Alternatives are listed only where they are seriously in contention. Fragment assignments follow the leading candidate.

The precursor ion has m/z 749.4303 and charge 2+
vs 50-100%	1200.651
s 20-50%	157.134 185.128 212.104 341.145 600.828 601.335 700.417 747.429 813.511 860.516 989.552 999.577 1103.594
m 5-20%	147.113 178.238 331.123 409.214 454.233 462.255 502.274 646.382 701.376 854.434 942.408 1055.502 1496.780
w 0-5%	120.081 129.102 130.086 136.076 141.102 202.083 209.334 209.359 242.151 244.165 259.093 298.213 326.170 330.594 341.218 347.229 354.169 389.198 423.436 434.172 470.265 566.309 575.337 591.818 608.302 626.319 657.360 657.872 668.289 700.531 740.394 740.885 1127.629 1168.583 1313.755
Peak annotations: y1-H2O (129.10); y1-NH3 (130.09); y1 (147.11); a2 (157.13); b2 (185.13); int PN (212.10); b3 (298.21); int PNE (341.15); y3 (347.23); int LPNE (454.23); y4 (462.26); y5 (575.34); y11-H2O++ (591.82); y11++ (600.83); y11++ isotope (601.34); int PNEITA (626.32); y6 (646.38); y7 (747.43); y8 (860.52); y9 (989.55); y10 (1103.59); y11 (1200.65)
ID: ALLPNEITAIDTVK - 99%
Modifications: none | Calculated monoisotopic mass: 1496.8450 Da | Intensity explained: 65% | Cleavages seen: 11 of 13 | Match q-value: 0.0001 | Taxon: Trichoplusia ni | Order taken from the database: A1-L2, T12-V13

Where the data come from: The study covers Spodoptera frugiperda and Trichoplusia ni. Conditions of this sample: strain: High Five; material: cells; extract: tryptic peptides, high pH reversed-phase prefractionated; method: MaxQuant Andromeda peak list, HCD FTMS. Digestion protease: trypsin. Multiply charged fragments may be listed at their singly charged m/z, since the data were charge-deconvoluted.